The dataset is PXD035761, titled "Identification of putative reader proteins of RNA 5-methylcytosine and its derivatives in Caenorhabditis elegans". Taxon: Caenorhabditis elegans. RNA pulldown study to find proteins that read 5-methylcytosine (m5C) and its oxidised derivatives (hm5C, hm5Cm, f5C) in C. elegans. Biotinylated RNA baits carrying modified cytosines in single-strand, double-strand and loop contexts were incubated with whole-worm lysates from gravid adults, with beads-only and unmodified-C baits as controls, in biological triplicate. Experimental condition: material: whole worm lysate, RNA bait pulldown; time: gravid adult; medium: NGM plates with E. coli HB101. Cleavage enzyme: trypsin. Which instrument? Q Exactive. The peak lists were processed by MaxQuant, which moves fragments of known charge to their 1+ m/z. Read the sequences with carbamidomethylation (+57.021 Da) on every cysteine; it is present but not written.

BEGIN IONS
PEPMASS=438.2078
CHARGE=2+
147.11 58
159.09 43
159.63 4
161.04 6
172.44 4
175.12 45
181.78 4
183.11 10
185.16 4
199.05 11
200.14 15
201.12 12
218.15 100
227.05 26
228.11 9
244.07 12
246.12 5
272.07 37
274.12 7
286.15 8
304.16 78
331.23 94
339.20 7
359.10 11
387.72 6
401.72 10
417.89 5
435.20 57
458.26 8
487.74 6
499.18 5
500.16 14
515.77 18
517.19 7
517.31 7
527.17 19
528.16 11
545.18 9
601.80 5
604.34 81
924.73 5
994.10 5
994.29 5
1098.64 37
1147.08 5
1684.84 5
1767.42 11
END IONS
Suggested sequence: CQ[Ammonia-loss]SWLAK
Match probability: 0.90
Modified residues: ammonia loss on Q2
Calculated monoisotopic mass: 874.4007 Da
Precursor error: +0.4 ppm
Matched intensity: 56%
Bond coverage: 5 of 6
Protein's organism: Caenorhabditis elegans
Fragment assignments: y1 (147.11) | y2 (218.15) | y3 (331.23) | y4 (517.31) | y5 (604.34) | b2 (272.07) | b3 (359.10) | b4 (545.18) | y2-H2O (200.14) | y2-NH3 (201.12) | b4-H2O (527.17) | b4-NH3 (528.16) | a2 (244.07) | a4 (517.19) | SW-CO internal (246.12) | SW internal (274.12) | W immonium (159.09)